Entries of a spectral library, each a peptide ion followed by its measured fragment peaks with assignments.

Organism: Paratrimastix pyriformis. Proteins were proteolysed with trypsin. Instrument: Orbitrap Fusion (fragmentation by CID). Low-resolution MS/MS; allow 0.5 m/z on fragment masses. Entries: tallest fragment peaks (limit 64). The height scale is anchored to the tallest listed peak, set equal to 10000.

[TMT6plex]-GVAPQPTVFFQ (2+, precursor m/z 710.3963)
(267.24,373)
(277.25,137)
(287.28,106)
(294.20,2152) y2
(295.16,370)
(358.25,109)
(386.31,605) b2
(423.21,155)
(431.80,312)
(441.20,4365) y3
(442.08,347) y3 iso1
(457.30,2037) b3
(458.06,102)
(481.33,1639)
(490.25,1136)
(540.27,405) y4
(541.28,107) y4 iso1
(549.78,151)
(554.91,166)
(563.08,156)
(563.79,5186)
(564.75,432)
(592.28,240)
(623.33,159)
(628.26,186)
(635.25,176)
(635.94,222)
(637.26,3740)
(638.07,255)
(644.20,100)
(647.14,114)
(674.20,156)
(681.38,142)
(682.37,3813) b5
(683.43,223) b5 iso1
(684.31,178)
(686.29,101)
(692.41,196)
(693.68,188)
(698.29,220)
(701.31,786) parent-H2O(2+)
(720.19,164)
(734.53,139)
(738.34,2810) y6
(739.43,208) y6 iso1
(863.85,117)
(880.46,742) b7
(961.63,113)
(963.60,1891) y8
(979.66,10000) b8
(1034.52,463) y9
(1126.80,4023) b9
(1128.70,165)
(1273.92,2277)
How sure: firm, 99%

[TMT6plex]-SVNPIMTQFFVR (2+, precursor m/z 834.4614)
(289.14,481) a1
(317.25,1919) b1
(356.70,477)
(370.70,714)
(376.27,282)
(388.29,1068) a2
(398.39,447) b2-H2O
(404.24,343) y3-NH3
(416.28,2124) b2
(436.20,399)
(477.91,446)
(485.36,264)
(486.64,573)
(489.33,304)
(490.31,413)
(502.33,938) a3
(530.27,5601) b3
(531.26,827) b3 iso1
(541.77,412)
(551.08,553)
(568.26,524) y4
(624.26,1371)
(627.35,729) b4
(696.28,540) y5
(712.54,739) a5
(740.41,2520) b5
(745.43,1377)
(797.42,1683) y6
(812.49,3030)
(813.44,1357)
(814.46,289)
(816.72,685)
(818.48,380)
(819.39,422)
(823.53,253)
(825.28,2041) parent-H2O(2+)
(825.95,3521)
(871.60,1758) b6
(928.51,1996) y7
(970.76,268)
(972.57,728) b7
(989.80,311)
(1041.68,895) y8
(1082.58,451) b8-H2O
(1100.61,1195) b8
(1138.22,255)
(1138.88,10000) y9
(1235.74,326) y10-NH3
(1247.73,1060) b9
(1252.71,5010) y10
(1253.34,312)
(1253.96,620)
(1263.71,372)
(1351.88,1764) y11
(1394.94,884) b10
(1438.86,1670)
(1493.90,1011) b11
(1495.87,395)
(1509.86,616)
(1510.87,676)
(1511.86,526)
(1512.94,2563)
(1513.91,2803)
(1515.04,480)
How sure: firm, 99%

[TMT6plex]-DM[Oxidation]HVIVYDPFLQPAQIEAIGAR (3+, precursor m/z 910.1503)
(303.25,554) y3
(364.88,896) b4(2+)
(421.25,583) b5(2+)
(421.87,540)
(433.32,963)
(470.86,887) b6(2+)
(486.29,727)
(487.27,782) y5
(513.29,552) y10(2+)
(520.33,732)
(552.33,706) b7(2+)
(577.44,684) y11(2+)
(601.18,463)
(609.93,4214) b8(2+)
(616.32,591) y6
(658.44,600) b9(2+)
(676.26,544)
(718.39,512)
(728.26,689) b4
(729.33,597)
(731.61,1100)
(732.27,3359) b10(2+)
(733.37,486)
(747.58,649)
(756.09,4282) y14(2+)
(774.78,1017)
(788.77,5537) b11(2+)
(797.06,865)
(838.26,476)
(841.57,600) b5
(842.65,572)
(851.37,463)
(852.36,7100) b12(2+)
(853.13,9634)
(857.57,469) y8
(894.90,494) y16(2+)
(940.50,493) b6
(941.33,461)
(998.11,968)
(1000.86,540)
(1025.60,10000) y10
(1026.63,5645) y10 iso1
(1027.60,1074)
(1040.96,1182)
(1057.74,833)
(1069.98,1028)
(1070.76,476)
(1103.64,797) b7
(1114.71,515)
(1121.95,833) b17(2+)
(1153.77,2798) y11
(1154.70,2158) y11 iso1
(1155.71,650)
(1157.68,780)
(1214.26,1982)
(1218.67,2876) b8
(1219.80,2620) b8 iso1
(1263.68,2700)
(1266.75,640) y12
(1510.86,880) y14
(1512.00,1031) y14 iso1
(1626.87,473)
(1704.04,492) b12
(1705.09,495) b12 iso1
How sure: firm, 98%

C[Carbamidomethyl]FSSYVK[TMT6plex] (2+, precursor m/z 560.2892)
(189.25,186)
(217.23,292)
(235.23,209)
(263.20,411)
(280.26,2742) a2
(291.15,127)
(308.26,2563) b2
(309.16,116)
(320.12,116)
(375.68,388)
(376.36,7427) y1
(377.25,575)
(393.16,150)
(395.23,2194) b3
(397.83,167)
(419.27,108)
(437.19,112)
(446.18,233)
(447.19,207)
(464.14,1289) b4-H2O
(465.03,151) b4-H2O iso1
(471.25,124)
(474.33,177)
(475.38,10000) y2
(476.63,385)
(480.10,137)
(482.14,653) b4
(513.20,115)
(517.91,137)
(533.62,429)
(536.19,560)
(540.22,124)
(542.42,1973)
(544.26,109)
(551.29,4851) parent-H2O(2+)
(552.22,225)
(582.16,167)
(592.18,251)
(599.16,305)
(600.20,113)
(609.23,635)
(610.20,484)
(617.31,652) a5
(627.20,2070) b5-H2O
(628.39,293) b5-H2O iso1
(635.22,185)
(637.71,144)
(638.41,3213) y3
(639.49,313) y3 iso1
(645.26,2328) b5
(653.20,153)
(681.23,107)
(708.14,632)
(716.29,338)
(725.73,4490) y4
(744.32,2167) b6
(776.50,264)
(794.51,336) y5-H2O
(812.56,6602) y5
How sure: firm, 99%

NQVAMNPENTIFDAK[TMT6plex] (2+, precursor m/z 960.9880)
(325.26,132)
(342.19,786) b3
(376.34,719) y1
(396.21,233) b4-NH3
(413.20,814) b4
(416.30,148)
(447.32,948) y2
(510.13,272)
(527.27,378) b5-NH3
(544.22,693) b5
(562.34,611) y3
(596.23,160)
(607.12,159)
(613.20,200)
(623.28,212)
(624.20,871)
(632.39,286) y9(2+)
(641.23,855) b6-NH3
(642.24,142) b6-NH3 iso1
(658.32,1214) b6
(689.21,134)
(709.35,2010) y4
(710.47,203) y4 iso1
(772.30,225)
(790.37,246) y12(2+)
(822.61,922) y5
(831.02,231) y13-H2O(2+)
(839.90,1014) y13(2+)
(867.27,155)
(870.25,237)
(884.40,164) b8
(904.16,194)
(923.64,840) y6
(935.33,246)
(943.25,552)
(943.99,406)
(952.05,313) parent-H2O(2+)
(998.44,145) b9
(1037.60,644) y7
(1038.54,140) y7 iso1
(1082.49,195)
(1099.58,247) b10
(1166.80,213) y8
(1177.70,243)
(1194.60,240) b11-H2O
(1195.74,162) b11-H2O iso1
(1212.67,374) b11
(1245.74,467) y9-H2O
(1246.71,535) y9-NH3
(1262.70,164)
(1263.92,10000) y9
(1265.94,152)
(1359.77,334)
(1360.81,310)
(1377.83,3218) y10
(1378.86,540) y10 iso1
(1474.77,347) b13
(1508.90,1266) y11
(1510.02,153) y11 iso1
(1528.66,133)
(1545.88,281) b14
(1579.88,1353) y12
(1580.99,219) y12 iso1
(1678.96,234) y13
How sure: firm, 99%